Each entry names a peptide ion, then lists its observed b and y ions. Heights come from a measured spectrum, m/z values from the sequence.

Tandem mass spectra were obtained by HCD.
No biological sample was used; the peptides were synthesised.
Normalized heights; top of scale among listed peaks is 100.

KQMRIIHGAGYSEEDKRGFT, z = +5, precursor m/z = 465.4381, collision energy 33
- 120.066 -- 100 (y1)
- 257.161 -- 2 (b2)
- 267.134 -- 4 (y2)
- 272.655 -- 3 (b4++)
- 303.181 -- 56 (b7+++)
- 304.679 -- 66 (y5++)
- 322.188 -- 23 (b8+++)
- 329.197 -- 4 (b5++)
- 345.868 -- 5 (b9+++)
- 362.193 -- 40 (y6++)
- 364.875 -- 5 (b10+++)
- 385.739 -- 17 (b6++)
- 411.191 -- 3 (y10+++)
- 419.229 -- 8 (b11+++)
- 426.714 -- 18 (y7++)
- 448.240 -- 11 (b12+++)
- 454.268 -- 26 (b7++)
- 480.257 -- 21 (y4)
- 482.779 -- 27 (b8++)
- 491.235 -- 15 (y8++)
- 518.298 -- 12 (b9++)
- 518.571 -- 8 (y14+++)
- 534.268 -- 12 (b14+++)
- 534.751 -- 82 (y9++)
- 544.302 -- 3 (b4)
- 546.808 -- 29 (b10++)
- 608.352 -- 26 (y5)
- 616.283 -- 20 (y10++)
- 628.340 -- 9 (b11++)
- 644.794 -- 67 (y11++)
- 657.386 -- 3 (b5)
- 671.856 -- 7 (b12++)
- 680.312 -- 13 (y12++)
- 708.823 -- 18 (y13++)
- 723.378 -- 17 (y6)
- 736.377 -- 4 (b13++)
- 770.471 -- 4 (b6)
- 777.353 -- 3 (y14++)
- 852.421 -- 13 (y7)
- 907.529 -- 2 (b7)
- 981.464 -- 7 (y8)
- 1068.496 -- 8 (y9)

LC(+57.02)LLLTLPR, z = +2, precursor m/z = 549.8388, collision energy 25
- 175.119 -- 2 (y1)
- 272.172 -- 20 (y2)
- 274.122 -- 93 (b2)
- 300.197 -- 1 (y5++)
- 356.739 -- 1 (y6++)
- 385.256 -- 18 (y3)
- 387.206 -- 61 (b3)
- 413.281 -- 1 (y7++)
- 486.303 -- 58 (y4)
- 493.297 -- 19 (y8++)
- 500.290 -- 27 (b4)
- 599.388 -- 73 (y5)
- 613.374 -- 9 (b5)
- 712.472 -- 64 (y6)
- 714.422 -- 4 (b6)
- 825.556 -- 100 (y7)
- 827.506 -- 1 (b7)
- 985.586 -- 7 (y8)

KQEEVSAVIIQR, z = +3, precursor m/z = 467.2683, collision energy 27
- 175.119 -- 7 (y1)
- 208.634 -- 4 (y3++)
- 257.161 -- 1 (b2)
- 265.176 -- 13 (y4++)
- 303.178 -- 22 (y2)
- 307.661 -- 1 (b5++)
- 314.711 -- 5 (y5++)
- 350.229 -- 1 (y6++)
- 351.177 -- 5 (b6++)
- 386.203 -- 1 (b3)
- 386.695 -- 3 (b7++)
- 416.262 -- 85 (y3)
- 436.230 -- 3 (b8++)
- 492.772 -- 1 (b9++)
- 515.246 -- 11 (b4)
- 529.346 -- 100 (y4)
- 614.314 -- 12 (b5)
- 628.414 -- 26 (y5)
- 699.451 -- 9 (y6)
- 701.346 -- 10 (b6)
- 772.384 -- 45 (b7)
- 786.483 -- 5 (y7)
- 871.452 -- 23 (b8)
- 984.536 -- 3 (b9)

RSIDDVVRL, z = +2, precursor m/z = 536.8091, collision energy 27
- 132.102 -- 7 (y1)
- 343.677 -- 3 (b6++)
- 471.262 -- 59 (b8++)
- 472.251 -- 74 (b4)
- 486.340 -- 100 (y4)
- 587.278 -- 99 (b5)
- 601.367 -- 72 (y5)
- 686.347 -- 26 (b6)
- 716.394 -- 5 (y6)
- 785.415 -- 21 (b7)
- 829.478 -- 6 (y7)
- 916.510 -- 25 (y8)

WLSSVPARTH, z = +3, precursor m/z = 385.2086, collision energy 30
- 129.066 -- 1 (y2++)
- 156.077 -- 6 (y1)
- 242.635 -- 1 (y4++)
- 257.124 -- 3 (y2)
- 291.161 -- 55 (y5++)
- 300.171 -- 3 (b2)
- 340.696 -- 3 (y6++)
- 384.212 -- 1 (y7++)
- 387.203 -- 1 (b3)
- 413.226 -- 3 (y3)
- 427.728 -- 1 (y8++)
- 474.235 -- 1 (b4)
- 484.263 -- 15 (y4)
- 484.270 -- 15 (y9++)
- 581.315 -- 100 (y5)
- 680.384 -- 4 (y6)
- 767.416 -- 6 (y7)
- 854.448 -- 4 (y8)

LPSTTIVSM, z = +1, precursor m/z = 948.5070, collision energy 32
- 211.144 -- 15 (b2)
- 237.090 -- 5 (y2)
- 298.176 -- 24 (b3)
- 336.159 -- 4 (y3)
- 399.224 -- 15 (b4)
- 500.271 -- 100 (b5)
- 613.356 -- 43 (b6)
- 712.424 -- 22 (b7)
- 799.456 -- 6 (b8)
- 835.423 -- 7 (y8)

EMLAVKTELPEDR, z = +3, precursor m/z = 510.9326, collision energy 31
- 175.119 -- 17 (y1)
- 258.624 -- 41 (y4++)
- 261.090 -- 10 (b2)
- 290.146 -- 17 (y2)
- 315.166 -- 4 (y5++)
- 419.188 -- 10 (y3)
- 494.259 -- 30 (y8++)
- 516.241 -- 100 (y4)
- 543.793 -- 12 (y9++)
- 579.312 -- 23 (y10++)
- 629.325 -- 14 (y5)
- 635.854 -- 26 (y11++)
- 701.374 -- 4 (y12++)
- 758.368 -- 13 (y6)
- 773.423 -- 1 (b7)
- 859.416 -- 33 (y7)
- 902.465 -- 2 (b8)
- 987.511 -- 8 (y8)
- 1086.579 -- 2 (y9)

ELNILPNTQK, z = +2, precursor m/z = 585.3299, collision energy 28
- 147.113 -- 12 (y1)
- 243.134 -- 20 (b2)
- 357.177 -- 33 (b3)
- 470.261 -- 16 (b4)
- 490.262 -- 4 (y4)
- 587.315 -- 100 (y5)
- 700.399 -- 65 (y6)
- 813.483 -- 13 (y7)
- 927.526 -- 29 (y8)

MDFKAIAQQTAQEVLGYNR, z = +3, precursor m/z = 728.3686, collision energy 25
- 175.119 -- 3 (y1)
- 247.075 -- 8 (b2)
- 289.162 -- 11 (y2)
- 311.669 -- 2 (y5++)
- 361.203 -- 2 (y6++)
- 389.202 -- 1 (b7++)
- 394.143 -- 4 (b3)
- 452.225 -- 16 (y3)
- 453.231 -- 10 (b8++)
- 489.754 -- 7 (y8++)
- 509.247 -- 100 (y4)
- 517.260 -- 12 (b9++)
- 522.238 -- 6 (b4)
- 525.272 -- 3 (y9++)
- 567.784 -- 18 (b10++)
- 575.796 -- 1 (y10++)
- 593.275 -- 9 (b5)
- 603.303 -- 5 (b11++)
- 622.331 -- 79 (y5)
- 639.826 -- 2 (y11++)
- 667.332 -- 12 (b12++)
- 703.855 -- 2 (y12++)
- 706.359 -- 31 (b6)
- 721.399 -- 46 (y6)
- 731.853 -- 42 (b13++)
- 777.396 -- 18 (b7)
- 781.388 -- 13 (b14++)
- 831.434 -- 1 (y15++)
- 837.930 -- 3 (b15++)
- 850.442 -- 45 (y7)
- 895.481 -- 1 (y16++)
- 905.455 -- 20 (b8)
- 969.016 -- 2 (y17++)
- 978.500 -- 52 (y8)
- 1026.529 -- 3 (y18++)
- 1033.514 -- 11 (b9)
- 1049.537 -- 24 (y9)
- 1134.561 -- 7 (b10)
- 1150.585 -- 13 (y10)
- 1205.598 -- 11 (b11)
- 1278.644 -- 2 (y11)
- 1333.657 -- 3 (b12)
- 1462.699 -- 3 (b13)
- 1561.768 -- 1 (b14)

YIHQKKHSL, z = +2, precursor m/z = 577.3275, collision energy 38
- 110.071 -- 100 (imm H)
- 132.102 -- 20 (y1)
- 219.134 -- 25 (y2)
- 356.193 -- 37 (y3)
- 414.214 -- 32 (b3)
- 439.254 -- 49 (y7++)
- 612.383 -- 24 (y5)
- 877.500 -- 20 (y7)

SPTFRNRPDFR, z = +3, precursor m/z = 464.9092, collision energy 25
- 175.119 -- 2 (y1)
- 185.092 -- 2 (b2)
- 267.637 -- 1 (y4++)
- 286.140 -- 1 (b3)
- 322.187 -- 49 (y2)
- 345.688 -- 1 (y5++)
- 402.709 -- 1 (y6++)
- 430.230 -- 17 (b7++)
- 437.214 -- 1 (y3)
- 478.757 -- 1 (b8++)
- 534.267 -- 5 (y4)
- 536.270 -- 100 (b9++)
- 554.294 -- 1 (y8++)
- 589.309 -- 1 (b5)
- 604.818 -- 1 (y9++)
- 609.804 -- 2 (b10++)
- 653.344 -- 1 (y10++)

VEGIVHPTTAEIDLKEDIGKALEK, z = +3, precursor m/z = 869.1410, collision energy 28
- 147.113 -- 18 (y1)
- 229.118 -- 21 (b2)
- 276.155 -- 5 (y2)
- 286.140 -- 29 (b3)
- 389.239 -- 7 (y3)
- 399.224 -- 22 (b4)
- 460.277 -- 12 (y4)
- 498.292 -- 5 (b5)
- 565.824 -- 16 (y10++)
- 567.793 -- 5 (b11++)
- 622.366 -- 33 (y11++)
- 635.351 -- 35 (b6)
- 645.393 -- 7 (y6)
- 679.880 -- 6 (y12++)
- 681.849 -- 12 (b13++)
- 736.422 -- 5 (y13++)
- 758.477 -- 13 (y7)
- 836.462 -- 17 (y15++)
- 873.504 -- 12 (y8)
- 924.473 -- 12 (b17++)
- 937.509 -- 5 (y17++)
- 986.036 -- 100 (y18++)
- 1002.547 -- 35 (y9)
- 1054.565 -- 47 (y19++)
- 1073.573 -- 6 (b20++)
- 1104.099 -- 25 (y20++)
- 1130.642 -- 16 (y10)
- 1134.579 -- 24 (b11)
- 1189.152 -- 16 (y22++)
- 1247.663 -- 5 (b12)
- 1362.690 -- 32 (b13)
- 1475.774 -- 13 (b14)